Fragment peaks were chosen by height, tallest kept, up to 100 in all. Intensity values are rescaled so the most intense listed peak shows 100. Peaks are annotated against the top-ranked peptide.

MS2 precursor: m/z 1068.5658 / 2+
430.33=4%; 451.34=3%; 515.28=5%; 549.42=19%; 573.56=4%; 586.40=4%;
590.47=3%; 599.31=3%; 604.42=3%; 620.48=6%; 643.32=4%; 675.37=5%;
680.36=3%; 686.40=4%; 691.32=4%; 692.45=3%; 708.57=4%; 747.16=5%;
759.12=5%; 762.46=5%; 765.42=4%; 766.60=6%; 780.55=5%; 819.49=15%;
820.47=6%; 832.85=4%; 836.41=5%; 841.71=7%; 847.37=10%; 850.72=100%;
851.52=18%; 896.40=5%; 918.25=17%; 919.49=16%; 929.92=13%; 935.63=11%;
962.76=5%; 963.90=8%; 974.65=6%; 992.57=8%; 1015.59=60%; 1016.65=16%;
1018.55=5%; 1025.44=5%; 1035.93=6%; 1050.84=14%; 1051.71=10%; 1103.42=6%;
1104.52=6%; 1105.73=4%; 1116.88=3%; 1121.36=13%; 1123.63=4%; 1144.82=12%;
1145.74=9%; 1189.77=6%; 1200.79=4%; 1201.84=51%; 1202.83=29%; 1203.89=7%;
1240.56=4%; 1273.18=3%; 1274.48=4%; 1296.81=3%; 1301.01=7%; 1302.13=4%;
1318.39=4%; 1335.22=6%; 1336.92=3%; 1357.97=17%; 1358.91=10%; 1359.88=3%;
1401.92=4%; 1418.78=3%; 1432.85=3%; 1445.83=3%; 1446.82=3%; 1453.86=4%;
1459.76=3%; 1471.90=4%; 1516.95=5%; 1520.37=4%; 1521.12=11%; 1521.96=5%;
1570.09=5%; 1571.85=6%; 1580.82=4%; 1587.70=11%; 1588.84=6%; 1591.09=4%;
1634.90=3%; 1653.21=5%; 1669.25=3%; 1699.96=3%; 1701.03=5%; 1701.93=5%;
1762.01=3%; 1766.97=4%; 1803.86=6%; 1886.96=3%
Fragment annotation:
y5 549.42
y6 620.48
y10 1015.59
y11 1144.82
y12 1201.84
y14 1357.97
y15 1521.12
b8 836.41
b9 935.63
b10 992.57
b11 1121.36
b14 1445.83
b15 1516.95
b16 1587.70
y16-17 1634.90
b6-17 599.31
b7-17 762.46
y8 or b8-17 819.49
y10 M+1 1016.65
y11 M+1 1145.74
y12 M+1 1202.83
y14 M+1 1358.91
b14 M+1 1446.82
y15 M+1 1521.96
b16 M+1 1588.84
Putative peptide: VAAENMYGVGEPVQAAPIIAK[+8.0142]
Confidence in the match: very high
Theoretical neutral mass: 2135.1176 Da
Precursor error: -0.3 ppm
Residues whose order the peaks leave open: V1-M6, P12-Q14, P17-K21

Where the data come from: The sample was taken from Mus musculus. The digest was prepared with trypsin. The instrument used was LTQ Orbitrap Elite. MS2 resolution: low (0.5 m/z tolerance).